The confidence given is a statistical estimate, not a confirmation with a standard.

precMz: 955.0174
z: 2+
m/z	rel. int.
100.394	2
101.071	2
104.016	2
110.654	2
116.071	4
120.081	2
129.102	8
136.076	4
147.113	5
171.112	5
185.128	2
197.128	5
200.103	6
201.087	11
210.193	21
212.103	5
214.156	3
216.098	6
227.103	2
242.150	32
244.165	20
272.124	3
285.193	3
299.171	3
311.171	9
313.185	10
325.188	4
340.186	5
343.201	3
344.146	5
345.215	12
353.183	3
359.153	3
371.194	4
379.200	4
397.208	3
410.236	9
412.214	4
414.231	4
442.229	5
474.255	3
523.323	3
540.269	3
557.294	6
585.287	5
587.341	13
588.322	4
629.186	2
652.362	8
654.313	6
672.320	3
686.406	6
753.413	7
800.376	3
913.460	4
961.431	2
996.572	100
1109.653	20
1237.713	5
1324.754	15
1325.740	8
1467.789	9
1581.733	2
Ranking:
  AGLAEE[+14.0157]SQIPNVVLETPK (confidence 90%)
Precursor mass error: -0.1 ppm | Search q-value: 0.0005 | Source protein: Arginine--tRNA ligase (argS, P46906) | Organism: Bacillus subtilis | Stretches of unproven order: A1-L3, P10-V12
Peaks accounted for: 101.071 -> a2 | 129.102 -> y1-18 | 147.113 -> y1 | 171.112 -> int. GL | 185.128 -> int. LA | 201.087 -> int. AE | 212.103 -> int. PN | 214.156 -> a3 | 216.098 -> int. SQ | 242.150 -> b3 | 244.165 -> y2 | 285.193 -> a4 | 311.171 -> int. PNV | 313.185 -> b4 | 325.188 -> int. IPN | 344.146 -> int. AEE[+14.0157] | 345.215 -> y3 | 359.153 -> int. E[+14.0157]SQ | 371.194 -> int. GLAE | 410.236 -> int. PNVV | 414.231 -> a5 | 442.229 -> b5 | 474.255 -> y4 | 523.323 -> int. PNVVL | 557.294 -> a6 | 585.287 -> b6 | 587.341 -> y5 | 652.362 -> int. PNVVLE | 654.313 -> b7-18 | 672.320 -> b7 | 686.406 -> y6 | 800.376 -> b8 | 913.460 -> b9 | 996.572 -> y9 | 1109.653 -> y10 | 1237.713 -> y11 | 1324.754 -> y12 | 1467.789 -> y13

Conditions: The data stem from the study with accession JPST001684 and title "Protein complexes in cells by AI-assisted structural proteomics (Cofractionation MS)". The sample was obtained from Bacillus subtilis subsp. subtilis str. 168. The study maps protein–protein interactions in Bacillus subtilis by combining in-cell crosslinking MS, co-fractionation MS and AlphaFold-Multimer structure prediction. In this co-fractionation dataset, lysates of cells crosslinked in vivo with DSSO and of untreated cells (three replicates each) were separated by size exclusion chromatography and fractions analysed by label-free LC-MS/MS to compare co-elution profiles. Sample details: strain: 168. The peptides result from digestion with trypsin. The instrument was Q Exactive.